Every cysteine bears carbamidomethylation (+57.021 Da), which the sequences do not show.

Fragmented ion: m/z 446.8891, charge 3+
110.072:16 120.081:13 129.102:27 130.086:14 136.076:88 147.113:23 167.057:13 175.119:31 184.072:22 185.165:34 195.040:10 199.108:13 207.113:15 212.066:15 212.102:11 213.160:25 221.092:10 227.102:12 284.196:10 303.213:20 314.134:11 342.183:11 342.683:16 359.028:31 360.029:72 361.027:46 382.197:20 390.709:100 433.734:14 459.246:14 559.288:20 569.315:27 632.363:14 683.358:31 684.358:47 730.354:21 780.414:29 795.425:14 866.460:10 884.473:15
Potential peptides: {"NNPESLPQHFR": "high, 90%"}
Modified residues: none
Mass error: -1.6 ppm
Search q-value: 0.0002
Source protein: LIM domain and actin-binding protein 1 (Lima1, Q9ERG0)
Location: 55-65
Protein's organism: Mus musculus
Stretches of unproven order: N1-E4, S5-L6, P7-Q8, H9-F10
Assigned peaks: immonium H (110.072), immonium F (120.081), y1 (175.119), b2-NH3 (212.066), internal-PES (314.134), y5^2+ (342.683), y6-NH3^2+ (390.709), y7-H2O^2+ (433.734), y3 (459.246), y5 (684.358), y6-NH3 (780.414), y7-H2O (866.460), y7 (884.473)

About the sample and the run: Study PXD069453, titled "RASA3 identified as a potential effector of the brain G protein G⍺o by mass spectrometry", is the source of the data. Species sampled: Mus musculus. Recorded for this sample: material: whole brain lysate immunoprecipitate; treatment: control IgG IP; extract: gel plug in-gel tryptic digest. The sample was digested using trypsin. The instrument was Q Exactive Plus, and the fragmentation method was HCD.